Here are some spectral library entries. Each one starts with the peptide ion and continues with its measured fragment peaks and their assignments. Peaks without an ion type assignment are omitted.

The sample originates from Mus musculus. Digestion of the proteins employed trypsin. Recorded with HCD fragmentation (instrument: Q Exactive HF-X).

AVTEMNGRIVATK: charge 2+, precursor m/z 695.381
129.102|999 [y1-H2O]
130.086|169 [y1-NH3]
143.118|245 [a2]
147.113|256 [y1]
171.113|190 [b2]
230.150|45 [y2-H2O]
248.160|160 [y2]
254.151|45 [b3-H2O]
272.160|47 [b3]
319.196|88 [y3]
401.203|51 [b4]
610.327|266 [y11(2+)]
686.371|171 [precursor-H2O(2+)]
858.506|86 [y8]
972.504|102 [b9]
989.556|112 [y9]
1071.548|73 [b10]
1118.589|80 [y10]
1142.587|88 [b11]
1219.653|98 [y11]
1243.648|49 [b12]
Conf.: 99%